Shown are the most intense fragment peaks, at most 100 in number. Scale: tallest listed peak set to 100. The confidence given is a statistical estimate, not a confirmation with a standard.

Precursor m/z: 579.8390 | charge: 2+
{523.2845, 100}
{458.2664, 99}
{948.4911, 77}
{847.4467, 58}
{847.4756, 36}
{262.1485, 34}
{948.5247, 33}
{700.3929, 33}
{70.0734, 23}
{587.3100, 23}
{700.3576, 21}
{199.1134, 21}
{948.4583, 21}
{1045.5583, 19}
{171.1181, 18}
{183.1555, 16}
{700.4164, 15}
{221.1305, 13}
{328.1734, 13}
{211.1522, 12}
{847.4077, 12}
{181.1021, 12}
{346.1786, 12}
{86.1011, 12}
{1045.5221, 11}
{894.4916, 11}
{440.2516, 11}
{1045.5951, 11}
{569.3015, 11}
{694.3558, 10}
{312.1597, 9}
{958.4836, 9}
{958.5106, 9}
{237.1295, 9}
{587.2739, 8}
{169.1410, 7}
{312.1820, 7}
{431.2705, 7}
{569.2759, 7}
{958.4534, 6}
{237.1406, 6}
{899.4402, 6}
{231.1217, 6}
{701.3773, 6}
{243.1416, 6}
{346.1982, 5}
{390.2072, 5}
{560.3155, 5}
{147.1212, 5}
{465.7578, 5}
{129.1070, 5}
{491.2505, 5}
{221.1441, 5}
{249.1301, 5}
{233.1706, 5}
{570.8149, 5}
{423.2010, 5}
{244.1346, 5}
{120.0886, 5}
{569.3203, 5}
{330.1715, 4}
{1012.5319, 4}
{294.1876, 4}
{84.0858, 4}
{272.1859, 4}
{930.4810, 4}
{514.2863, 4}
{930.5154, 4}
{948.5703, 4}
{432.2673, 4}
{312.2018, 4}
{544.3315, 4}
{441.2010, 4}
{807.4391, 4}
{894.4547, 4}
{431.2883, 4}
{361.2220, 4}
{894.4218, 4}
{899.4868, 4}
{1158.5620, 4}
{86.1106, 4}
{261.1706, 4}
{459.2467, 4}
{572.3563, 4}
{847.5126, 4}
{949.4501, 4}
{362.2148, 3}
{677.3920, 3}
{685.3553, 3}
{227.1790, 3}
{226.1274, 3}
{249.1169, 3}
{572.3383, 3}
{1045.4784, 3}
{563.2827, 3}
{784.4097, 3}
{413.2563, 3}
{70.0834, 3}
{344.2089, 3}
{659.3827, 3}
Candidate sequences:
  IPTFIEPVDK, 99%
Chemical formula: C55H87N11O16; Mass error: +26.1 ppm; Bond coverage: 9 of 9; Protein: Hemocytin (MUC2, A0A6A4WC21); Order not shown by the fragments: none
Fragment annotation: a2 (183.16) | b2 (211.15) | y2-H2O (244.13) | y2 (262.15) | b3-H2O (294.19) | internal-PVD (312.16) | b3 (312.18) | internal-PTF (346.18) | y3 (361.22) | internal-FIE (390.21) | a4 (431.27) | a4 M+1 (432.27) | y4-H2O (440.25) | internal-EPVD (441.20) | y4 (458.27) | b4 (459.25) | y8-H2O^2+ (465.76) | internal-TFIE (491.25) | y9-H2O^2+ (514.29) | y9^2+ (523.28) | y5-H2O (569.30) | prec-H2O^2+ (570.81) | b5 (572.34) | y5 (587.31) | internal-PTFIEP (685.36) | y6 (700.39) | b6 (701.38) | y7 (847.45) | y8-H2O (930.48) | y8 (948.49) | b9 (1012.53) | y9 (1045.56)

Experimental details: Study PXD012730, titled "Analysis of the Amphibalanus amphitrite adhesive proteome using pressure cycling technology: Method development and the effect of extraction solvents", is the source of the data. The material is from Amphibalanus amphitrite. The study develops a pressure cycling technology workflow for extracting and digesting proteins from acorn barnacle adhesive (gummy glue) for proteomics. It compares several extraction solvents under pressure (100% or 30% hexafluoroisopropanol, 8 M urea, 60% methanol and combinations), each in triplicate. Recorded for this sample: material: adhesive (gummy glue). enzyme=trypsin. What were the spectra measured on? TripleTOF 5600.